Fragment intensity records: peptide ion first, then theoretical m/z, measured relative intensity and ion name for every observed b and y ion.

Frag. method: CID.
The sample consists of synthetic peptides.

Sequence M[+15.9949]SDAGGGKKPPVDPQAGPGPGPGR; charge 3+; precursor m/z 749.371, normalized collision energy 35
```text
235.075; 20 b2
350.102; 40 b3
421.139; 40 b4
478.160; 20 b5
483.267; 40 y5
495.759; 480 y11^2+
521.753; 10 b11^2+
540.289; 20 y6
553.273; 30 y12^2+
571.287; 40 b12^2+
592.203; 20 b7
602.807; 10 y13^2+
628.801; 999 b13^2+
637.342; 140 y7
651.333; 30 y14^2+
694.363; 190 y8
699.860; 210 y15^2+
720.298; 30 b8
741.356; 110 b15^2+
763.907; 50 y16^2+
765.400; 180 y9
776.875; 20 b16^2+
805.386; 30 b17^2+
827.955; 10 y17^2+
848.393; 70 b9
856.466; 20 y18^2+
882.423; 20 b19^2+
884.976; 50 y19^2+
893.459; 20 y10
913.487; 100 y20^2+
945.446; 10 b10
949.006; 120 y21^2+
990.512; 839 y11
1006.519; 40 y22^2+
1007.986; 30 b22^2+
1105.538; 30 y12
1141.567; 20 b12
1256.594; 150 b13
1398.712; 30 y15
```

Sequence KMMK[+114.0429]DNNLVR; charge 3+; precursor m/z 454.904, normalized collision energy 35
```text
175.119; 210 y1
194.139; 20 y3^2+
251.161; 30 y4^2+
260.143; 130 b2
274.187; 999 y2
308.182; 80 y5^2+
317.164; 100 b4^2+
365.696; 60 y6^2+
374.678; 240 b5^2+
387.271; 859 y3
391.183; 310 b3
431.699; 280 b6^2+
486.765; 240 y7^2+
488.721; 280 b7^2+
501.314; 519 y4
545.263; 320 b8^2+
552.285; 270 y8^2+
594.797; 80 b9^2+
615.357; 170 y5
617.805; 430 y9^2+
633.321; 60 b4
730.384; 140 y6
748.348; 130 b5
862.391; 40 b6
```

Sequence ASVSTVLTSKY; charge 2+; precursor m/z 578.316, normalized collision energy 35
```text
182.081; 260 y1
310.176; 40 y2
345.177; 40 b4
397.208; 120 y3
446.225; 40 b5
487.779; 370 b10^2+
498.256; 150 y4
499.282; 80 y9^2+
542.798; 10 y10^2+
545.293; 300 b6
611.340; 140 y5
658.377; 200 b7
710.408; 50 y6
759.425; 110 b8
811.456; 60 y7
846.457; 100 b9
898.488; 100 y8
974.552; 999 b10
997.556; 30 y9
```

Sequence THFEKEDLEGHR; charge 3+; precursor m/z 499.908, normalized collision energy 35
```text
175.119; 40 y1
239.114; 200 b2
306.167; 40 y5^2+
312.178; 20 y2
363.680; 20 y6^2+
369.199; 170 y3
386.182; 60 b3
428.201; 30 y7^2+
444.198; 100 b7^2+
492.249; 90 y8^2+
515.225; 30 b4
556.770; 50 y9^2+
565.262; 30 b9^2+
611.326; 90 y5
630.304; 999 y10^2+
643.320; 20 b5
662.302; 50 b11^2+
726.353; 50 y6
772.362; 10 b6
855.396; 30 y7
887.389; 20 b7
```

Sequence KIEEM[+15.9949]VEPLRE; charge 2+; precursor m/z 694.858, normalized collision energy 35
```text
242.186; 50 b2
304.162; 50 y2
371.229; 60 b3
371.708; 30 y6^2+
417.246; 20 y3
486.739; 30 b8^2+
500.271; 90 b4
514.298; 999 y4
621.332; 569 b10^2+
630.811; 260 y10^2+
643.341; 360 y5
647.307; 30 b5
742.409; 260 y6
746.375; 120 b6
875.418; 400 b7
889.445; 290 y7
1018.487; 290 y8
1085.555; 60 b9
1147.530; 529 y9
1260.614; 220 y10
```

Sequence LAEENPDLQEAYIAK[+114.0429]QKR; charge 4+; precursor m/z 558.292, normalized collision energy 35
```text
185.128; 30 b2
314.171; 30 b3
337.209; 10 y4^2+
372.727; 60 y5^2+
407.563; 20 y9^3+
429.269; 40 y6^2+
431.272; 10 y3
443.214; 70 b4
450.249; 110 y10^3+
487.944; 190 y11^3+
510.801; 180 y7^2+
526.286; 10 y12^3+
546.320; 470 y8^2+
596.651; 70 y14^3+
610.841; 999 y9^2+
639.666; 20 y15^3+
654.309; 10 b6
673.410; 30 y4
674.870; 420 y10^2+
682.680; 100 y16^3+
686.016; 20 b17^3+
706.359; 50 y17^3+
731.412; 250 y11^2+
744.448; 20 y5
769.336; 210 b7
788.926; 70 y12^2+
837.452; 40 y13^2+
882.420; 50 b8
1010.479; 10 b9
```

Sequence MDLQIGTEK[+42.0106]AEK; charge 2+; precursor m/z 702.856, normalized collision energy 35
```text
247.075; 40 b2
276.155; 40 y2
347.193; 40 y3
360.159; 100 b3
374.198; 10 y6^2+
402.709; 20 y7^2+
459.251; 20 y8^2+
488.217; 190 b4
517.298; 110 y4
523.280; 30 y9^2+
579.822; 180 y10^2+
601.301; 320 b5
629.803; 30 b11^2+
637.335; 20 y11^2+
646.341; 100 y5
658.323; 90 b6
747.388; 130 y6
759.371; 20 b7
804.410; 999 y7
888.413; 40 b8
917.494; 549 y8
1045.552; 140 y9
1058.519; 50 b9
1129.556; 60 b10
1158.636; 40 y10
1258.598; 90 b11
1273.663; 20 y11
```

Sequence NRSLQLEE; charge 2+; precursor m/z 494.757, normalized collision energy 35
```text
148.060; 180 y1
271.151; 150 b2
277.103; 220 y2
300.167; 10 b5^2+
356.709; 120 b6^2+
358.183; 40 b3
390.187; 420 y3
421.230; 749 b7^2+
437.735; 30 y7^2+
471.267; 270 b4
518.246; 130 y4
599.326; 689 b5
631.330; 140 y5
712.410; 809 b6
718.362; 160 y6
841.453; 999 b7
```

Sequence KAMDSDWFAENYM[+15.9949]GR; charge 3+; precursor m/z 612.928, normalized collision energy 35
```text
232.140; 50 y2
328.645; 20 y5^2+
379.176; 80 y3
393.166; 40 y6^2+
417.676; 20 b7^2+
428.685; 50 y7^2+
446.207; 10 b4
491.210; 100 b8^2+
502.219; 60 y8^2+
526.729; 80 b9^2+
533.239; 50 b5
542.239; 120 y4
591.250; 280 b10^2+
595.258; 140 y9^2+
648.266; 100 b6
656.282; 170 y5
729.803; 40 b12^2+
753.801; 10 y12^2+
785.325; 120 y6
803.321; 70 b13^2+
819.322; 10 y13^2+
831.832; 40 b14^2+
834.345; 110 b7
854.840; 80 y14^2+
856.362; 999 y7
981.413; 110 b8
1052.451; 50 b9
1181.493; 10 b10
```